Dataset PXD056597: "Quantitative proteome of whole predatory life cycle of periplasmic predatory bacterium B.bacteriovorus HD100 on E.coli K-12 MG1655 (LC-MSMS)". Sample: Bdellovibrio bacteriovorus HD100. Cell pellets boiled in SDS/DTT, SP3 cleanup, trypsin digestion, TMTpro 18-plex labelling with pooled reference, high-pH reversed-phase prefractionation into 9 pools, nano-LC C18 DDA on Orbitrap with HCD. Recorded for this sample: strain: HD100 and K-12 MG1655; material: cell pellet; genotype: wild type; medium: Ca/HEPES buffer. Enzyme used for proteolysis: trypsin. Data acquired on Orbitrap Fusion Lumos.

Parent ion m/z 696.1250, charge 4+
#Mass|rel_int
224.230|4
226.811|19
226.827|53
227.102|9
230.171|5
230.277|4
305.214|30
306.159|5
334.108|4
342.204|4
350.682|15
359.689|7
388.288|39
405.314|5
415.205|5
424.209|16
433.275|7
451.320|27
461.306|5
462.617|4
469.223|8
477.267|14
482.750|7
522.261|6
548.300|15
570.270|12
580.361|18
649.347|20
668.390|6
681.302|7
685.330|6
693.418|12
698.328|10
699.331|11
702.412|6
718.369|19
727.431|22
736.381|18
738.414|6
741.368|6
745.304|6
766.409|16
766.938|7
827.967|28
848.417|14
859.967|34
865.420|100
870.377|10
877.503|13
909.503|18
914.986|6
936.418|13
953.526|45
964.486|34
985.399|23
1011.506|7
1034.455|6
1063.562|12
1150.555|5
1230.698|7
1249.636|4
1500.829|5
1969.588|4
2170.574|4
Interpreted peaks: {"451.320": "y1", "580.361": "y2", "727.431": "y3", "953.526": "y5", "477.267": "y5(2+)", "693.418": "y6(2+)", "462.617": "y6(3+)", "766.938": "y7(2+)", "859.967": "y9(2+)", "909.503": "y10(2+)", "433.275": "b1", "548.300": "b2", "649.347": "b3", "736.381": "b4", "865.420": "b5", "964.486": "b6", "1063.562": "b7", "1249.636": "b9", "914.986": "b11(2+)", "827.967": "y9-64(2+)", "877.503": "y10-64(2+)", "718.369": "b4-18", "227.102": "internal PE", "334.108": "internal GEM(+15.99)", "766.409": "internal GEM(+15.99)K(+304.21)", "305.214": "whole tag"}
Peptide call: (+304.21)-QDTSEVVGEM(+15.99)K(+304.21)PEFEK(+304.21)
Est. probability: 99%
Mods: a TMTpro tag on the N-terminus, oxidation on M10, a TMTpro tag on K11 and a TMTpro tag on K16; Elemental formula: C103[13C]21H200N22[15N]6O40S; Error: -0.5 ppm; Share of listed intensity explained: 58%; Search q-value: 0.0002; From protein: ATP-dependent zinc metalloprotease FtsH 1 (ftsH1, Q6MLS7); Residues: 57-72; Measured neutral mass: 2780.471 Da